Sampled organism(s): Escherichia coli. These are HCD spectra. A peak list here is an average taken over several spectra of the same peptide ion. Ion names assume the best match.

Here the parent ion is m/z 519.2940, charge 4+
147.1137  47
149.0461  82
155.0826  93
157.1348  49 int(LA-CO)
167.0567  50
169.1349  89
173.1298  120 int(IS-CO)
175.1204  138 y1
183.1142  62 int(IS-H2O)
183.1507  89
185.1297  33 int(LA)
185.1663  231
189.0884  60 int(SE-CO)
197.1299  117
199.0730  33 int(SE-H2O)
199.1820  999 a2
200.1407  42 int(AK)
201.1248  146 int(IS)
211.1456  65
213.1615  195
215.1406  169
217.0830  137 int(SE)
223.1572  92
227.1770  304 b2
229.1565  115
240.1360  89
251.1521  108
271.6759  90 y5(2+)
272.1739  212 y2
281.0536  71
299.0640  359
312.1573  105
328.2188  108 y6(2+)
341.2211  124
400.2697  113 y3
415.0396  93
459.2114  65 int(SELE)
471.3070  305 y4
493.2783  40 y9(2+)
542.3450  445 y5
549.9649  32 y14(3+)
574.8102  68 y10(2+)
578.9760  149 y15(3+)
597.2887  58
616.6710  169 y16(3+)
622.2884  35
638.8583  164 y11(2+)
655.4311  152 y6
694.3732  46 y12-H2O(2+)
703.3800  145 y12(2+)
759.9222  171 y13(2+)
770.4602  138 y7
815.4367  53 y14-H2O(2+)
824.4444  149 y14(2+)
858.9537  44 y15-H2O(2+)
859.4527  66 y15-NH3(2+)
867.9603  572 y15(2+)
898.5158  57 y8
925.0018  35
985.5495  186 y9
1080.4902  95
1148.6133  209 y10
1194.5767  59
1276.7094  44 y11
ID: IIISELEKYSQDLAAKPR (0.99)
Molecular formula: C93H156N24O29
Calculated monoisotopic mass: 2073.1470 Da
Intensity explained: 70%
Backbone bonds with an ion: 16 of 17
Order taken from the database: none